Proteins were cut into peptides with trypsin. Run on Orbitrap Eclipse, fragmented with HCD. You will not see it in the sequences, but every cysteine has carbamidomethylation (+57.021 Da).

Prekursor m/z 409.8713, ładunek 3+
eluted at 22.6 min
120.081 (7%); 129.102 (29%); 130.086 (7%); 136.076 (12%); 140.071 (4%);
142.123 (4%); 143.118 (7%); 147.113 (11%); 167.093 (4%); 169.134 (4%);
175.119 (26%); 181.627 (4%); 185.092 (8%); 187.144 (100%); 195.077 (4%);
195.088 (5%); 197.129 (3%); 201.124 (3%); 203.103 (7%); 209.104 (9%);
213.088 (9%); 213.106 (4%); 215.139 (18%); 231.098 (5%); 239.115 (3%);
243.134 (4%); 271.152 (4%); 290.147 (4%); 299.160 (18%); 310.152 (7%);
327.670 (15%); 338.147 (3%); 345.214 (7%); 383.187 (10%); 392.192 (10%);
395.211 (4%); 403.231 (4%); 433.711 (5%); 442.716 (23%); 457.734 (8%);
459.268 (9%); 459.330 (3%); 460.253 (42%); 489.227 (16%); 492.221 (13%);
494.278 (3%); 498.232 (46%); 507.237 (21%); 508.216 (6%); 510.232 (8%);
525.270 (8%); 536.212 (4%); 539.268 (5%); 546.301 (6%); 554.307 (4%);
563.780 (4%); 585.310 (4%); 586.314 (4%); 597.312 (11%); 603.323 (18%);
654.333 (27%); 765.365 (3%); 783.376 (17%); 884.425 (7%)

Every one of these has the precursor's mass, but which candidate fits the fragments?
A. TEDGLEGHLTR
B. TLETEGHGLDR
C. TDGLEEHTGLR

Best fit: B

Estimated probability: 99%
Fragment assignments:
167.09 → internal GH-CO
175.12 → y1
187.14 → a2
195.09 → internal GH
197.13 → b2-H2O
203.10 → internal ET-CO
213.09 → internal ET-H2O
215.14 → b2
231.10 → internal ET
243.13 → internal LE
290.15 → y2
299.16 → y5²⁺
327.67 → y6²⁺
383.19 → y7-H2O²⁺
392.19 → y7²⁺
403.23 → y3
433.71 → y8-H2O²⁺
442.72 → y8²⁺
460.25 → y4
498.23 → y9-H2O²⁺
507.24 → y9²⁺
563.78 → y10²⁺
597.31 → y5
654.33 → y6
765.37 → y7-H2O
783.38 → y7
884.43 → y8